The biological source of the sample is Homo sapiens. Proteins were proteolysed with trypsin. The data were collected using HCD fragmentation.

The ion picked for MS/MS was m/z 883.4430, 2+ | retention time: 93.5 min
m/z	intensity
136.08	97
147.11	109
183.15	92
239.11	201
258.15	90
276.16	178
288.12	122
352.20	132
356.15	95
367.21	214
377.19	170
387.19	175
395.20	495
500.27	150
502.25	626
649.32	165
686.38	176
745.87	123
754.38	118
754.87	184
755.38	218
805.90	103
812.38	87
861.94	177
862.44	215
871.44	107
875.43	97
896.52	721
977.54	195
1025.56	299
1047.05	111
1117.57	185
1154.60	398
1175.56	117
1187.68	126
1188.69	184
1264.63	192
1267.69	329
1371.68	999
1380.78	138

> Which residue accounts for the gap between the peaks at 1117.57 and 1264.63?
Gap 147.06: phenylalanine (F), residue mass 147.07.

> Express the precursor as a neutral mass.
Applying (m/z − 1.00728) × 2 yields 1764.871 Da.

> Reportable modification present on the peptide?
Yes, as follows: carbamylation on the N-terminus.

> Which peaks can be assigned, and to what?
147.11 is y1 | 276.16 is y2 | 502.25 is y4 | 649.32 is y5 | 812.38 is y6 | 1175.56 is y9 | 1371.68 is y11 | 754.87 is y12^2 | 258.15 is b2 | 395.20 is b3 | 754.38 is b6 | 1117.57 is b9 | 1264.63 is b10 | 745.87 is b12^2 | 387.19 is y3-H2O | 377.19 is b3-H2O | 367.21 is a3 | 239.11 is internal TH | 356.15 is internal PEE | 136.08 is immonium Y | 755.38 is y12^2 isotope

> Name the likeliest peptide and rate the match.
[+43.0058]-ITHPVYSLYFPEEK
Confidence: 0.99

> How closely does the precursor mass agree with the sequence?
The calculated m/z is 883.4434, so the error is -0.5 ppm.

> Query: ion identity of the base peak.
Ion: y11. m/z: 1371.68. Corresponds to the last 11 residues (PVYSLYFPEEK), charge 1+.